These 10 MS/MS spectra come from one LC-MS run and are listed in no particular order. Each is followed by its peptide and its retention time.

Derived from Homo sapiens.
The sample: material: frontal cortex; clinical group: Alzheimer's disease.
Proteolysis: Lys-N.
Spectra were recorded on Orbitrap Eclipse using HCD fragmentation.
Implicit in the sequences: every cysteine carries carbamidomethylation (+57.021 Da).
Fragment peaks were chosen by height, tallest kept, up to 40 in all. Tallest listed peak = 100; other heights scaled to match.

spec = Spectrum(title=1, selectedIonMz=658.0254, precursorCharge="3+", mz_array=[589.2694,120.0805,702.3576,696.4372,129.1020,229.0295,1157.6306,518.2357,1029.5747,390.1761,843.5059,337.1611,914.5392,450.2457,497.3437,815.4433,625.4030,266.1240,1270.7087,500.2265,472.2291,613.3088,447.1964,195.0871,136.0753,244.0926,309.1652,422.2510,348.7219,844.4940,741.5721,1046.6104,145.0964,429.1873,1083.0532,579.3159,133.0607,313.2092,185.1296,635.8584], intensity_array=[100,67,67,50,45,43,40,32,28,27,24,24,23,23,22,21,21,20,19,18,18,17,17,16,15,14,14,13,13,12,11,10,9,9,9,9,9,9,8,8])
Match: KIAALQAFADQLIAAGHYA
Conf.: near certain
Other possibilities: n/a
Fragment matches: 120.08 (imm F), 136.08 (imm Y), 185.13 (IA internal), 195.09 (GH internal), 244.09 (DQ internal), 266.12 (AGH internal), 313.21 (b6^2), 337.16 (AAGH internal), 348.72 (b7^2), 390.18 (y3), 422.25 (b8^2), 429.19 (y4-18), 447.20 (y4), 497.34 (b5), 518.24 (y5), 579.32 (b11^2), 589.27 (y6), 625.40 (b6), 635.86 (b12^2), 696.44 (b7), 702.36 (y7), 815.44 (y8), 843.51 (b8), 914.54 (b9), 1029.57 (b10), 1157.63 (b11), 1270.71 (b12)
Eluted at 103.1 min

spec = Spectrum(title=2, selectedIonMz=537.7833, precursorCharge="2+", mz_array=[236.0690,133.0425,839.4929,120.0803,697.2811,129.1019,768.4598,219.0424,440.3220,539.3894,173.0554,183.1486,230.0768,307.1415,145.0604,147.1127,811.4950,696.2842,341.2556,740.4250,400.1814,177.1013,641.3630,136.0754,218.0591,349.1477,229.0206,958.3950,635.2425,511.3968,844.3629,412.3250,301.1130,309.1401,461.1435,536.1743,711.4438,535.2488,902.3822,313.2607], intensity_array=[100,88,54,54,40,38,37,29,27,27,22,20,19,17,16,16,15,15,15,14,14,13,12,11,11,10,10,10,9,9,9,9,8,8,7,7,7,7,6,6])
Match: KLVVVGDGACG
Conf.: near certain
Other possibilities: n/a
Fragment matches: 133.04 (imm C(cam)), 218.06 (y2-18), 230.08 (GDG internal), 236.07 (y2), 301.11 (GDGA internal), 313.26 (a3), 341.26 (b3), 412.33 (a4), 440.32 (b4), 461.14 (y5-18), 511.40 (a5), 536.17 (y6), 539.39 (b5), 635.24 (y7), 711.44 (b7), 768.46 (b8), 811.50 (a9), 839.49 (b9)
Eluted at 42.0 min

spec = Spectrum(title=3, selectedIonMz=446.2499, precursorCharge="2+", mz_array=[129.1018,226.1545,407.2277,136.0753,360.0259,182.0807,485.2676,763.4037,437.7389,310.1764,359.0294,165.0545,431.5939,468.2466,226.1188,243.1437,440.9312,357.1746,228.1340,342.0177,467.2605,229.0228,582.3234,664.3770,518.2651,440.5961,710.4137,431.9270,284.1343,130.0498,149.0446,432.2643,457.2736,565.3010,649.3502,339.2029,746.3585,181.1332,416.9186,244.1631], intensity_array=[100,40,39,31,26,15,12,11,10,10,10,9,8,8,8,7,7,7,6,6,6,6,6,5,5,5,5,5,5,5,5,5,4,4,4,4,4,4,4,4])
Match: KNLEPKY
Conf.: near certain
Other possibilities: n/a
Fragment matches: 136.08 (imm Y), 182.08 (y1), 226.12 (b2-17), 226.15 (PK internal), 228.13 (NL internal), 243.14 (b2), 310.18 (y2), 339.20 (b3-17), 357.17 (NLE internal), 407.23 (y3), 437.74 (p-17^2), 457.27 (a4), 467.26 (b4-18), 468.25 (b4-17), 485.27 (b4), 518.27 (y4-18), 565.30 (b5-17), 582.32 (b5), 649.35 (y5), 710.41 (b6), 746.36 (y6-17), 763.40 (y6)
Eluted at 22.0 min

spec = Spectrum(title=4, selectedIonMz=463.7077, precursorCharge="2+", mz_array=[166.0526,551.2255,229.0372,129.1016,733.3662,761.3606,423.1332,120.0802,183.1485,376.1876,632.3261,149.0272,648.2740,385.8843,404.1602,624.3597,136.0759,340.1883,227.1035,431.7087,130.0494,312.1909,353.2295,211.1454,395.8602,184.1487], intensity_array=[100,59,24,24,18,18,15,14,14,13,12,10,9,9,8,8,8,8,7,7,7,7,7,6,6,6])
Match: KCDFPIM(+15.99)
Conf.: near certain
Other possibilities: n/a
Fragment matches: 120.08 (imm F), 166.05 (y1), 312.19 (y3-64), 376.19 (y3), 404.16 (b3), 423.13 (CDF internal), 431.71 (p-64^2), 551.23 (b4), 648.27 (b5), 733.37 (a6), 761.36 (b6)
Eluted at 47.1 min

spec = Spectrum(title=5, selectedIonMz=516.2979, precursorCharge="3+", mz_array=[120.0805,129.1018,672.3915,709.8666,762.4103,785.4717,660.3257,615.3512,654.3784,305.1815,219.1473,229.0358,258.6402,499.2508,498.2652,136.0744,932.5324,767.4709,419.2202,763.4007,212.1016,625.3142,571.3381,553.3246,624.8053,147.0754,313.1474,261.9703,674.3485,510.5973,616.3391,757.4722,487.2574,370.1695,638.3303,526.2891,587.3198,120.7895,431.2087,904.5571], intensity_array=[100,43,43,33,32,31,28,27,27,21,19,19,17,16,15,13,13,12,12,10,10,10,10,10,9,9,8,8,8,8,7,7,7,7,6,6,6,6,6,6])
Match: KLTLDTIFVPNTGK
Conf.: near certain
Other possibilities: n/a
Fragment matches: 120.08 (imm F), 129.10 (y1-18), 212.10 (PN internal), 258.64 (y5^2), 305.18 (y3), 313.15 (PNT internal), 370.17 (PNTG internal), 419.22 (y4), 431.21 (TLDT internal), 498.27 (y5-18), 499.25 (y5-17), 553.32 (b5-18), 571.34 (b5), 615.35 (y6), 654.38 (b6-18), 672.39 (b6), 757.47 (a7), 762.41 (y7), 767.47 (b7-18), 785.47 (b7), 932.53 (b8)
Eluted at 75.4 min

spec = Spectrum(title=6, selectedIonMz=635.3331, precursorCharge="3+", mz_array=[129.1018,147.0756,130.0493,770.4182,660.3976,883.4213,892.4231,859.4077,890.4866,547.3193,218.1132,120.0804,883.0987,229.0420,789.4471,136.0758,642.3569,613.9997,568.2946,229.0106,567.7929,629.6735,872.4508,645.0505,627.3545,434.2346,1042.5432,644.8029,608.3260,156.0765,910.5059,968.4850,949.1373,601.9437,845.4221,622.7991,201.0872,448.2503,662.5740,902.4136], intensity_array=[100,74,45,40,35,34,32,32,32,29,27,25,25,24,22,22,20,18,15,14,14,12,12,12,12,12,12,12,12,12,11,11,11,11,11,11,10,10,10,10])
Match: KERLDQPM(+15.99)TEIVSRVS
Conf.: near certain
Other possibilities: n/a
Fragment matches: 434.23 (b7^2), 448.25 (y4), 547.32 (y5), 567.79 (y10^2), 568.29 (y10^2 isotope), 614.00 (p-64^3), 622.80 (b10^2), 642.36 (b5), 660.40 (y6), 770.42 (b6), 789.45 (y7), 890.49 (y8)
Eluted at 59.3 min

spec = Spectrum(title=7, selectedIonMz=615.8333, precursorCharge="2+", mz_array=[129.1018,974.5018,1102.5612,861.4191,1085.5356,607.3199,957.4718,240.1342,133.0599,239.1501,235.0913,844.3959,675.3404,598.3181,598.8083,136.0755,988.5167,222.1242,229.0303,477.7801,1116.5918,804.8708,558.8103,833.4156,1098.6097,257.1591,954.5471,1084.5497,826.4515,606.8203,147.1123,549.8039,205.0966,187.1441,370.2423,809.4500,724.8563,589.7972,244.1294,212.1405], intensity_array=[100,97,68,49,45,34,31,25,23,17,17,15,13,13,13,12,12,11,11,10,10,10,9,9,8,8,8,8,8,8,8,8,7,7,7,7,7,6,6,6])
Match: KQIWRIEGSN
Conf.: near certain
Other possibilities: n/a
Fragment matches: 133.06 (y1), 239.15 (b2-18), 240.13 (b2-17), 257.16 (b2), 370.24 (b3), 477.78 (b7^2), 549.80 (b9^2), 606.82 (p-18^2), 607.32 (p-17^2), 675.34 (y6), 844.40 (y7-17), 861.42 (y7), 954.55 (b7), 957.47 (y8-17), 974.50 (y8), 1084.55 (y9-18), 1085.54 (y9-17), 1098.61 (b9), 1102.56 (y9)
Eluted at 38.9 min

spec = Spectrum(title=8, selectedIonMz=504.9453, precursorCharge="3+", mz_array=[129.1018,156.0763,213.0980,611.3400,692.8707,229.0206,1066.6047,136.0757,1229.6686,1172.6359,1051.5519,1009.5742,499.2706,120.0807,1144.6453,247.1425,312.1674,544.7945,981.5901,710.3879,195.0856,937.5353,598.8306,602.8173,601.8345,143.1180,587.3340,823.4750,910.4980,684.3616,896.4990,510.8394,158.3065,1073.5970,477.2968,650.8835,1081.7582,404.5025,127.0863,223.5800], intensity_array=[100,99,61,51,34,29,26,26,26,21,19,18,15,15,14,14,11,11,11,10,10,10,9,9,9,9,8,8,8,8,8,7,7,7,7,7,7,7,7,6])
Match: KYGINNIRELVGH
Conf.: near certain
Other possibilities: n/a
Fragment matches: 136.08 (imm Y), 156.08 (y1), 195.09 (y2-18), 213.10 (y2), 312.17 (y3), 499.27 (p-17^3), 544.79 (b9^2), 602.82 (y11-17^2), 611.34 (y11^2), 650.88 (b11^2), 684.36 (y12-17^2), 692.87 (y12^2), 710.39 (y6), 823.48 (y7), 937.54 (y8), 1051.55 (y9)
Eluted at 58.1 min

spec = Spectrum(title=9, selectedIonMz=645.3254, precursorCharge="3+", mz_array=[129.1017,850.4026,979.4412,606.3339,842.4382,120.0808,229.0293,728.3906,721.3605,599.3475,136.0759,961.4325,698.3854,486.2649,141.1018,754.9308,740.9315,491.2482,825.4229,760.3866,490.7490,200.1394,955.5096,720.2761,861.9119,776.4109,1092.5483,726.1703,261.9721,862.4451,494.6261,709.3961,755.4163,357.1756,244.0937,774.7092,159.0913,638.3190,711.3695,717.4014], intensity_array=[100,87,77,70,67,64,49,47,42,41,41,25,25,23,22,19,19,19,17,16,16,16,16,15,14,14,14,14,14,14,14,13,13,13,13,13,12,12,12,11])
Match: KAGTQIENIEEDFRNGL
Conf.: near certain
Other possibilities: n/a
Fragment matches: 120.08 (b3-18^2), 200.14 (b2), 244.09 (EN internal), 357.18 (IEN internal), 486.26 (b5), 599.35 (b6), 606.33 (y5), 711.37 (b7-17), 721.36 (y6), 728.39 (b7), 825.42 (b8-17), 842.44 (b8), 850.40 (y7), 955.51 (b9), 961.43 (y8-18), 979.44 (y8), 1092.55 (y9)
Eluted at 78.1 min

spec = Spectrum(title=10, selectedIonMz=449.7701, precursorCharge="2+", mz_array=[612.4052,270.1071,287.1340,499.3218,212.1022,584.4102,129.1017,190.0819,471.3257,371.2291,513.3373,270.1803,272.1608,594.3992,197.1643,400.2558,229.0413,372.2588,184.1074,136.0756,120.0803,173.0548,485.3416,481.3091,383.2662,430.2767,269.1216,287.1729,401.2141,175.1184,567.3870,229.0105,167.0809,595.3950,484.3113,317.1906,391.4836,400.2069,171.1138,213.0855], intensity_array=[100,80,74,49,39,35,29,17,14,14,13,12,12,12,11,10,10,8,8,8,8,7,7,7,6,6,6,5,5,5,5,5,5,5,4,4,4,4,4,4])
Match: KTGIVLPNG
Conf.: near certain
Other possibilities: n/a
Fragment matches: 171.11 (GI internal), 173.05 (y2-17), 184.11 (PN-28 internal), 190.08 (y2), 212.10 (PN internal), 269.12 (y3-18), 270.11 (y3-17), 270.18 (GIV internal), 272.16 (TGI internal), 287.13 (y3), 287.17 (b3), 371.23 (TGIV internal), 372.26 (a4), 383.27 (GIVL internal), 400.26 (b4), 471.33 (a5), 481.31 (b5-18), 499.32 (b5), 584.41 (a6), 594.40 (b6-18), 612.41 (b6)
Eluted at 43.7 min